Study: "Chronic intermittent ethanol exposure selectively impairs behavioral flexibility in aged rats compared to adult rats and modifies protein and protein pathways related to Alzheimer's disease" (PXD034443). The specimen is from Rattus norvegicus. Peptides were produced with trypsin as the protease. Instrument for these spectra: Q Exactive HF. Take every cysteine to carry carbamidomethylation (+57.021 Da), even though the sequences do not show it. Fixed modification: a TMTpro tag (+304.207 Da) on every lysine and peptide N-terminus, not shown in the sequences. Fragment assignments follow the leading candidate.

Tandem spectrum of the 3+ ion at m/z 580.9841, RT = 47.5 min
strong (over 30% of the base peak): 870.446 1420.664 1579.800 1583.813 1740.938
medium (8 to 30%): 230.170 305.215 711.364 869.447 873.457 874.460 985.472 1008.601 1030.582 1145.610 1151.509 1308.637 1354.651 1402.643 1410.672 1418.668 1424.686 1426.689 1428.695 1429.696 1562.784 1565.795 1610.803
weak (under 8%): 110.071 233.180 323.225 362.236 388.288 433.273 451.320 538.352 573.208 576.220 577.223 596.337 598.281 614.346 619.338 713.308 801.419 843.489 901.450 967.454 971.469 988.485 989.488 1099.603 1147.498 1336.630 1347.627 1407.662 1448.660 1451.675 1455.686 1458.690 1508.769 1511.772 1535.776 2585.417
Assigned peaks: 451.32 = y(1) +K, 538.35 = y(2) +S, 1008.60 = y(7), 1145.61 = y(8) +D(na), 362.24 = b(1) +G, 433.27 = b(2) +A, 596.34 = b(3) +Y, 1740.94 = p, 305.22 = cleaved tag
Matches: {"GAYDAQGTLSK with a sodium ion in place of a proton (+21.982 Da) (unlocalised)": "40%"}